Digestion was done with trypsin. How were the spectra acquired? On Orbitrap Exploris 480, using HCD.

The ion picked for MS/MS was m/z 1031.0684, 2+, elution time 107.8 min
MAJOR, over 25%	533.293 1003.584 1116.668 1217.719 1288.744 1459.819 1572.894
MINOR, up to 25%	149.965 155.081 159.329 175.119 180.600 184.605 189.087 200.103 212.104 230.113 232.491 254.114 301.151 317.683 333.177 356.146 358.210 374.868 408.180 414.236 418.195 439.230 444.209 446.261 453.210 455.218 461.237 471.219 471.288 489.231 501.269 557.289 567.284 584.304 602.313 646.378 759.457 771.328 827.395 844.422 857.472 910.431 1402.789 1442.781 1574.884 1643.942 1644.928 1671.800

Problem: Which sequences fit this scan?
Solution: TSTQALGNATLPFLLSLADK (0.99)

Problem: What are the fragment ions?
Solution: 189.087 (b2), 200.103 (internal QA), 212.104 (internal TQ-H2O), 230.113 (internal TQ), 301.151 (internal TQA), 333.177 (y3), 358.210 (internal LPF), 414.236 (internal TQAL), 418.195 (b4), 446.261 (y4), 461.237 (a5), 471.219 (b5-H2O), 489.231 (b5), 533.293 (y5), 584.304 (b6-H2O), 602.313 (b6), 646.378 (y6), 759.457 (y7), 827.395 (b9-NH3), 844.422 (b9), 1003.584 (y9), 1116.668 (y10), 1217.719 (y11), 1288.744 (y12), 1402.789 (y13), 1442.781 (y14-NH3), 1459.819 (y14), 1572.894 (y15), 1643.942 (y16)

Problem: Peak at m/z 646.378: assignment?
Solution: The peak at m/z 646.378 belongs to y6, i.e. the last 6 residues (LSLADK), charge 1+.

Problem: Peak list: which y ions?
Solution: y3, y4, y5, y6, y7, y9, y10, y11, y12, y13, y14, y15 and y16.

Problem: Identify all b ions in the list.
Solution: b2, b4, b5, b6 and b9.

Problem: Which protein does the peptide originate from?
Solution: Alanine dehydrogenase (Pden_1729, A1B2T2), residues 308 to 327.